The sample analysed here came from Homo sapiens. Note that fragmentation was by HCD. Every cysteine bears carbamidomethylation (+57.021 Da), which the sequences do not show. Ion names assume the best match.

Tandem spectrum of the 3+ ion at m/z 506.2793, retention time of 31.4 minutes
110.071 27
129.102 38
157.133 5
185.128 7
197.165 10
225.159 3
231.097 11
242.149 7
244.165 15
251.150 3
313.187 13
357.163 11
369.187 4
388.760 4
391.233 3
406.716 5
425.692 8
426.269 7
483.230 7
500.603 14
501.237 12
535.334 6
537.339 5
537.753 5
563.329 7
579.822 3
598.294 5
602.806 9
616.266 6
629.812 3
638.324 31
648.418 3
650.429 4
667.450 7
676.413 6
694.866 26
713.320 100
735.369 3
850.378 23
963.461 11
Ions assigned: {"110.071": "Imm-H", "157.133": "internal LA-28", "185.128": "internal LA", "225.159": "b2-17", "231.097": "y2", "242.149": "internal LQ", "251.150": "internal LH", "313.187": "internal ALQ", "357.163": "y6^2+", "369.187": "internal PDR", "425.692": "y7^2+", "426.269": "internal LALQ", "483.230": "y4-18", "500.603": "prec-17^3+", "501.237": "y4", "537.339": "b5-17", "537.753": "y9-17^2+", "602.806": "y10^2+", "616.266": "y5", "629.812": "y11-17^2+", "638.324": "y11^2+", "650.429": "b6-17", "667.450": "b6", "694.866": "y12^2+", "713.320": "y6", "850.378": "y7", "963.461": "y8"}
Possible peptides:
- KLALQLHPDRNPD [high]
Precursor mass error: +0.2 ppm; Bonds covered: 9 of 12; From protein: DnaJ homolog subfamily B member 11 (DNAJB11, Q9UBS4); Protein positions: 47-59; Species: Homo sapiens; Neutral mass: 1515.816 Da